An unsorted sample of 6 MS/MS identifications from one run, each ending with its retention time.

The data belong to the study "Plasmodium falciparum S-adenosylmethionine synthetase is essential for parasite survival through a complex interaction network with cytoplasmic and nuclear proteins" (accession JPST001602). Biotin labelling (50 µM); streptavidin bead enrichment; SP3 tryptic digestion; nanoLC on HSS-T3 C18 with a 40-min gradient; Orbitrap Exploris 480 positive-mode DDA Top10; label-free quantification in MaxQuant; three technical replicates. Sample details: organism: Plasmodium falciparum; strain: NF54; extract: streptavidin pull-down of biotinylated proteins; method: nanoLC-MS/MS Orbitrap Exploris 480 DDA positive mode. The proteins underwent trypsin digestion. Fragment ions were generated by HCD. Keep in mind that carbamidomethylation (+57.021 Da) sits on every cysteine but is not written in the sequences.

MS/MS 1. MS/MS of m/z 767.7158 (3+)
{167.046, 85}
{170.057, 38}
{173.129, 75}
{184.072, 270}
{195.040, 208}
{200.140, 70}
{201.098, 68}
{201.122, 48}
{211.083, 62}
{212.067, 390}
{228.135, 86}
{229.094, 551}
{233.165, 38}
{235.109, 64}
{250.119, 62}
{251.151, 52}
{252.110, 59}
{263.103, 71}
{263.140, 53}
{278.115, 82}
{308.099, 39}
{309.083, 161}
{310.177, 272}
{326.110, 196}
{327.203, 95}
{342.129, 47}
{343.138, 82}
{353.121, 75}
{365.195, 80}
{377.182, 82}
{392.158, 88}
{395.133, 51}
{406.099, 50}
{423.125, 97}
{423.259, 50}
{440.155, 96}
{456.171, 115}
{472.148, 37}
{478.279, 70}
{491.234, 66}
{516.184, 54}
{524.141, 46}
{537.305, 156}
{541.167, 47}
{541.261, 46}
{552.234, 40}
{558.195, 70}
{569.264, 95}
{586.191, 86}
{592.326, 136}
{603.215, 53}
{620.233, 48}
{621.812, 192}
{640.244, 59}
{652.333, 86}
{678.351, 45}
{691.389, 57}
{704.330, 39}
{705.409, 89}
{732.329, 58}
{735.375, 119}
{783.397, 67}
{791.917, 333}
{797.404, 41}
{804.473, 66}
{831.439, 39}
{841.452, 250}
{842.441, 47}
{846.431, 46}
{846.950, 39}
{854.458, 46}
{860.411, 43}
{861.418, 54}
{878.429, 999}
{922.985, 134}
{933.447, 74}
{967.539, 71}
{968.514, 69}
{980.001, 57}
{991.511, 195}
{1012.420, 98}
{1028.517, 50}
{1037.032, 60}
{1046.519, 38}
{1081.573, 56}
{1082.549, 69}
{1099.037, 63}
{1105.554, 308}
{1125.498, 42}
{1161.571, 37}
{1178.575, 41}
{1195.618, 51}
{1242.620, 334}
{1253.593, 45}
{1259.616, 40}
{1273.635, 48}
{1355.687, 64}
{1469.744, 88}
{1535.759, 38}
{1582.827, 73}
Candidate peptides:
1) NNNNYVLNIHNIPEDNLYK (very strong)
What each peak is: 310.177 -> y2 +YK, 423.259 -> y3 +L, 537.305 -> y4 +N, 652.333 -> y5 +D, 878.429 -> y7 +PE, 991.511 -> y8 +I, 1105.554 -> y9 +N, 1242.620 -> y10 +H, 621.812 -> y10(2+), 1355.687 -> y11 +I, 678.351 -> y11(2+), 1469.744 -> y12 +N, 735.375 -> y12(2+), 1582.827 -> y13 +L, 791.917 -> y13(2+), 841.452 -> y14(2+) +V, 922.985 -> y15(2+) +Y, 980.001 -> y16(2+) +N, 1037.032 -> y17(2+) +N, 229.094 -> b2 +NN, 343.138 -> b3 +N, 860.411 -> y7-H2O, 783.397 -> y13-NH3(2+), 1028.517 -> y17-NH3(2+), 211.083 -> b2-H2O, 212.067 -> b2-NH3, 326.110 -> b3-NH3, 440.155 -> b4-NH3, 603.215 -> b5-NH3, 1178.575 -> b10-H2O, 201.098 -> a2, 200.140 -> internal-LN-CO, 228.135 -> internal-LN, 250.119 -> internal-NY-CO, 251.151 -> internal-IH, 252.110 -> internal-HN, 263.140 -> internal-YV, 278.115 -> internal-NY, 327.203 -> internal-VLN, 342.129 -> internal-PED, 365.195 -> internal-NIH, 377.182 -> internal-NYV, 392.158 -> internal-NNY, 456.171 -> internal-PEDN, 478.279 -> internal-LNIH
Retention time: 30.6 min

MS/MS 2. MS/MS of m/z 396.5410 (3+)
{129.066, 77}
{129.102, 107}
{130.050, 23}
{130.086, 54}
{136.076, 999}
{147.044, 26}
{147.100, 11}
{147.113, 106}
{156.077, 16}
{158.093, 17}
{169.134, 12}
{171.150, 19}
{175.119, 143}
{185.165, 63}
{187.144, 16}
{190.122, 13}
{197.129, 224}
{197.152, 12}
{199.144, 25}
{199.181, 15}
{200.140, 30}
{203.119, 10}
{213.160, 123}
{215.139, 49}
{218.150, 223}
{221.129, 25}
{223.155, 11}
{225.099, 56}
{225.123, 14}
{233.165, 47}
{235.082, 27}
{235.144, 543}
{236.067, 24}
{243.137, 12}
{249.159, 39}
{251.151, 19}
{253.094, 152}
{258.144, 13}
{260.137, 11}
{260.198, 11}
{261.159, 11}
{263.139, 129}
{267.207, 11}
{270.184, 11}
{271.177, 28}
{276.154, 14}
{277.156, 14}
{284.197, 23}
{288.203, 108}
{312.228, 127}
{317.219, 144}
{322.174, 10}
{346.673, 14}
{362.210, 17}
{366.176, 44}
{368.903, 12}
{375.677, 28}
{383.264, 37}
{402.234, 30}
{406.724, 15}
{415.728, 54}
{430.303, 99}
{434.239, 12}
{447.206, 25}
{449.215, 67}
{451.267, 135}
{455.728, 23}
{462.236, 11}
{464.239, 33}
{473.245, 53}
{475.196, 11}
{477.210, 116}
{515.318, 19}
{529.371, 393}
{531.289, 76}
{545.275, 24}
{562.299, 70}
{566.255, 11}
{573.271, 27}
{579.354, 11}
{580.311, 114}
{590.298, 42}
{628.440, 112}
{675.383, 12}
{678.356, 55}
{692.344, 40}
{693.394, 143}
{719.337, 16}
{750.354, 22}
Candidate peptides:
1) EIDHLEYLR (very strong)
What each peak is: 175.119 -> y1 +R, 288.203 -> y2 +L, 451.267 -> y3 +Y, 580.311 -> y4 +E, 693.394 -> y5 +L, 415.728 -> y6(2+) +H, 473.245 -> y7(2+) +D, 243.137 -> b2 +EI, 158.093 -> y1-NH3, 271.177 -> y2-NH3, 434.239 -> y3-NH3, 562.299 -> y4-H2O, 675.383 -> y5-H2O, 406.724 -> y6-H2O(2+), 464.239 -> y7-H2O(2+), 225.123 -> b2-H2O, 477.210 -> b4-H2O, 590.298 -> b5-H2O, 719.337 -> b6-H2O, 215.139 -> a2, 366.176 -> internal-IDH, 136.076 -> imm. Y
Probably co-isolated: YVVLVAK (2+), giving 147.113 -> y1, 218.150 -> y2, 263.139 -> b2, 317.219 -> y3, 362.210 -> b3, 430.303 -> y4, 529.371 -> y5, 628.440 -> y6
Retention time: 24.4 min

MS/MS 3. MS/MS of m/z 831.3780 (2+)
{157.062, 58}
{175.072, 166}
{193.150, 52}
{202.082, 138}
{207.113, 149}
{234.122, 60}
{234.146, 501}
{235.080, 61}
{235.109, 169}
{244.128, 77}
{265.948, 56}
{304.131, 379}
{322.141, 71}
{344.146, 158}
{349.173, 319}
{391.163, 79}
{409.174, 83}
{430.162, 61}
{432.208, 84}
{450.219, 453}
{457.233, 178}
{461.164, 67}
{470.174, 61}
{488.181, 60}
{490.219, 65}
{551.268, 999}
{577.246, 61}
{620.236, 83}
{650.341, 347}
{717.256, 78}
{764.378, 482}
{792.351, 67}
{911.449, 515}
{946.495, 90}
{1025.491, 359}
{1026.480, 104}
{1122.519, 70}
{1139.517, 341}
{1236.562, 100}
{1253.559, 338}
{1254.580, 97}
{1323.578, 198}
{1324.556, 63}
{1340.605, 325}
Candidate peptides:
1) SSFSNNNFNVTTDSK (very strong)
What each peak is: 234.146 -> y2 +SK, 349.173 -> y3 +D, 450.219 -> y4 +T, 551.268 -> y5 +T, 650.341 -> y6 +V, 764.378 -> y7 +N, 911.449 -> y8 +F, 1025.491 -> y9 +N, 1139.517 -> y10 +N, 1253.559 -> y11 +N, 1340.605 -> y12 +S, 175.072 -> b2 +SS, 322.141 -> b3 +F, 409.174 -> b4 +S, 432.208 -> y4-H2O, 1122.519 -> y10-NH3, 1236.562 -> y11-NH3, 1323.578 -> y12-NH3, 157.062 -> b2-H2O, 304.131 -> b3-H2O, 391.163 -> b4-H2O, 620.236 -> b6-NH3, 202.082 -> internal-SN, 207.113 -> internal-SF-CO, 235.109 -> internal-SF
Retention time: 22.5 min

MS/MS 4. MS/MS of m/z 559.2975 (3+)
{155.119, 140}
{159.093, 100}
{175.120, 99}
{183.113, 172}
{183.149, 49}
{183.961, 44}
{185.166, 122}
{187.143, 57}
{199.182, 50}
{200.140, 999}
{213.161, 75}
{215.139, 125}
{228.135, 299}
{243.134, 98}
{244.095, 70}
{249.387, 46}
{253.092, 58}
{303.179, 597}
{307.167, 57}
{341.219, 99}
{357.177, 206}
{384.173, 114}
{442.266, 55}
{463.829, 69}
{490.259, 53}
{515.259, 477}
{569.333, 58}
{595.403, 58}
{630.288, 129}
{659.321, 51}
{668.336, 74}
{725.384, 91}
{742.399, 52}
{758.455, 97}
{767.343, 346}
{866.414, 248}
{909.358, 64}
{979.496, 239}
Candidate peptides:
1) NLLENILVHDPDQR (very strong)
What each peak is: 175.120 -> y1 +R, 303.179 -> y2 +Q, 515.259 -> y4 +PD, 630.288 -> y5 +D, 767.343 -> y6 +H, 384.173 -> y6(2+), 866.414 -> y7 +V, 979.496 -> y8 +L, 490.259 -> y8(2+), 668.336 -> y11(2+) +ENI, 228.135 -> b2 +NL, 341.219 -> b3 +L, 200.140 -> a2, 185.166 -> internal-LV-CO, 213.161 -> internal-LV, 215.139 -> internal-LE-CO, 243.134 -> internal-LE, 244.095 -> internal-EN, 253.092 -> internal-HD, 357.177 -> internal-LEN
Retention time: 34.9 min

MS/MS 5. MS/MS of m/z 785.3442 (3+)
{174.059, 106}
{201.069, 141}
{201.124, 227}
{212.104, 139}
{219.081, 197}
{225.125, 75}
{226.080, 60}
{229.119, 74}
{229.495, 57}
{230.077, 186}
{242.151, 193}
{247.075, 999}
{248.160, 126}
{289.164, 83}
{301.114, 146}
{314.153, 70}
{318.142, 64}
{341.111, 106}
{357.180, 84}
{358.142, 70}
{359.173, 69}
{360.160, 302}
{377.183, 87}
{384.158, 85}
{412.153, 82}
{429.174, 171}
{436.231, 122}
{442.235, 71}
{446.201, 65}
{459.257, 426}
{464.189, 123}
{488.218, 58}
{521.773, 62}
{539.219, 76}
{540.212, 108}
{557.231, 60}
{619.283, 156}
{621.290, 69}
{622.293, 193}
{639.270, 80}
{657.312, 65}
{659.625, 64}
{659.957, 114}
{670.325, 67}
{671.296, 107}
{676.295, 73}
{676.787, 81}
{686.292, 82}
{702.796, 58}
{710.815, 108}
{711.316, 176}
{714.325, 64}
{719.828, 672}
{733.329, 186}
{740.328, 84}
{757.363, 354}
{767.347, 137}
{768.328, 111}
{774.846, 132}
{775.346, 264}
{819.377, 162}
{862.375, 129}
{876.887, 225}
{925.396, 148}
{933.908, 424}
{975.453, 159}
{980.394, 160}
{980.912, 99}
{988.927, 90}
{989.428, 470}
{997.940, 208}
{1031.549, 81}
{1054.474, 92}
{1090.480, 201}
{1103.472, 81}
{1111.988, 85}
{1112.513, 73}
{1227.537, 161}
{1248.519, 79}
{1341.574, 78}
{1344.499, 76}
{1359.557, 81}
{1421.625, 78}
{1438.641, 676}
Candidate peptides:
1) MDIQNDAQPNHDLENCPNTK (very strong)
What each peak is: 248.160 -> y2 +TK, 459.257 -> y4 +PN, 619.283 -> y5 +C, 733.329 -> y6 +N, 862.375 -> y7 +E, 975.453 -> y8 +L, 1090.480 -> y9 +D, 1227.537 -> y10 +H, 1341.574 -> y11 +N, 671.296 -> y11(2+), 1438.641 -> y12 +P, 719.828 -> y12(2+), 819.377 -> y14(2+) +AQ, 876.887 -> y15(2+) +D, 933.908 -> y16(2+) +N, 997.940 -> y17(2+) +Q, 1054.474 -> y18(2+) +I, 1111.988 -> y19(2+) +D, 247.075 -> b2 +MD, 360.160 -> b3 +I, 488.218 -> b4 +Q, 442.235 -> y4-NH3, 1421.625 -> y12-NH3, 710.815 -> y12-H2O(2+), 711.316 -> y12-NH3(2+), 774.846 -> y13-H2O(2+), 775.346 -> y13-NH3(2+), 925.396 -> y16-NH3(2+), 988.927 -> y17-H2O(2+), 989.428 -> y17-NH3(2+), 1103.472 -> y19-NH3(2+), 219.081 -> a2, 201.124 -> internal-DI-CO, 212.104 -> internal-PN, 229.119 -> internal-DI, 230.077 -> internal-ND, 242.151 -> internal-IQ, 301.114 -> internal-NDA, 357.180 -> internal-DIQ, 429.174 -> internal-QNDA, 464.189 -> internal-PNHD
Retention time: 19.8 min

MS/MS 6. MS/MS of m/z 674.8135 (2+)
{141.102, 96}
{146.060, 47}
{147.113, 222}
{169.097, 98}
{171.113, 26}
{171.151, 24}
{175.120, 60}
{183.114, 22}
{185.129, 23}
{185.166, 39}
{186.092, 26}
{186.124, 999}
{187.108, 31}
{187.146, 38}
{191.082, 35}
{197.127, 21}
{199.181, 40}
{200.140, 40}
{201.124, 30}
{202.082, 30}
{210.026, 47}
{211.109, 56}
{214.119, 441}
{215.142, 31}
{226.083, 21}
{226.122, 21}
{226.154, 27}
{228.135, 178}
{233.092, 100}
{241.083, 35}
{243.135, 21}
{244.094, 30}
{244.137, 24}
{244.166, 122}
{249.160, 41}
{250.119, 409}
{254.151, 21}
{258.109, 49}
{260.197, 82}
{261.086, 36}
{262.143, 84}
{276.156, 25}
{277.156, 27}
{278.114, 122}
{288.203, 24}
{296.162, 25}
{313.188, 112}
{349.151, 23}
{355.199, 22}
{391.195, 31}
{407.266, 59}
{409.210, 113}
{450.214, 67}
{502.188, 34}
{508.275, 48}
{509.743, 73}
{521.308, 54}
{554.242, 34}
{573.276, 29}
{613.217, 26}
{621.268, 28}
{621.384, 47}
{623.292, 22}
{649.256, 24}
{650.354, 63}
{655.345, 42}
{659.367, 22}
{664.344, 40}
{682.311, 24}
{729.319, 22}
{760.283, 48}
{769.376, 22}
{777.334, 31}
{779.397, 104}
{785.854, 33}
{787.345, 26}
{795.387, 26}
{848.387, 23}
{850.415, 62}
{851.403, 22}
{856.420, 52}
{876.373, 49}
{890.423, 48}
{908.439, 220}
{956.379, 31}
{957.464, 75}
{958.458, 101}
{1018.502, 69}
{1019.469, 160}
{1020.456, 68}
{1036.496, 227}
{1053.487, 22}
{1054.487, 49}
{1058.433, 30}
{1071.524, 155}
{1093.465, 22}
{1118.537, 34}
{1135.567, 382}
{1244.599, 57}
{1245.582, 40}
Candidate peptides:
1) NYNTSNFVFDK (very strong)
What each peak is: 147.113 -> y1 +K, 262.143 -> y2 +D, 409.210 -> y3 +F, 508.275 -> y4 +V, 655.345 -> y5 +F, 769.376 -> y6 +N, 856.420 -> y7 +S, 957.464 -> y8 +T, 1071.524 -> y9 +N, 278.114 -> b2 +NY, 391.195 -> y3-H2O, 1053.487 -> y9-H2O, 1054.487 -> y9-NH3, 261.086 -> b2-NH3, 250.119 -> a2, 349.151 -> internal-SNF
Probably co-isolated: NVVQEEENFIK (2+), giving 214.119 -> b2, 260.197 -> y2, 313.188 -> b3, 407.266 -> y3, 521.308 -> y4, 650.354 -> y5, 779.397 -> y6, 908.439 -> y7, 1036.496 -> y8, 1135.567 -> y9
Retention time: 27.0 min